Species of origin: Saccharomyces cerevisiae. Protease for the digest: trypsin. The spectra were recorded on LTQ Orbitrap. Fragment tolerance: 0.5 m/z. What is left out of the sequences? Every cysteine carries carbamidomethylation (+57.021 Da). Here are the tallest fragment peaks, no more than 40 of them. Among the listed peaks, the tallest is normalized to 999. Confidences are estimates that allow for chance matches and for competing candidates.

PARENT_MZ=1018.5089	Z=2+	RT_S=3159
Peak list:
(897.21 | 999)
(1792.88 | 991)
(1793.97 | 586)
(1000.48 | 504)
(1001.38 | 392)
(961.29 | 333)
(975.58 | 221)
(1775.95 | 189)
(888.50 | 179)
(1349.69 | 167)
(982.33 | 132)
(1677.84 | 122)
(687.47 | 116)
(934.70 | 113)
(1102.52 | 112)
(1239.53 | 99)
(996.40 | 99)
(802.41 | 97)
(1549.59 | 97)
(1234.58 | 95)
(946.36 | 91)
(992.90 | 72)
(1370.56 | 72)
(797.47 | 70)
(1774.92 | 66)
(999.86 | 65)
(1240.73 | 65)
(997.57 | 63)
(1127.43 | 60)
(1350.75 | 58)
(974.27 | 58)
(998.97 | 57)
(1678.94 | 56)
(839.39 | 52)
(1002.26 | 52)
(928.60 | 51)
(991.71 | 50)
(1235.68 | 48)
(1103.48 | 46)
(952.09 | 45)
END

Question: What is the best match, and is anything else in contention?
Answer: DKPVIIMHGQDDTINDPK [0.99]

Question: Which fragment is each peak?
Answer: 687.47 y6+, 797.47 b7+, 802.41 y7+, 897.21 y16++ or b16++, 934.70 b8+, 952.09 y17-H2O++, 961.29 y17++, 991.71 b9+, 1102.52 y10+, 1103.48 y10+ isotope, 1234.58 b11+, 1235.68 b11+ isotope, 1239.53 y11+, 1240.73 y11+ isotope, 1349.69 b12+, 1350.75 b12+ isotope, 1370.56 y12+, 1677.84 b15+, 1678.94 b15+ isotope, 1775.95 y16-NH3+ or b16-NH3+, 1792.88 y16+, 1793.97 y16+ isotope

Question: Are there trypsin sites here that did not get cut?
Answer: Zero missed sites.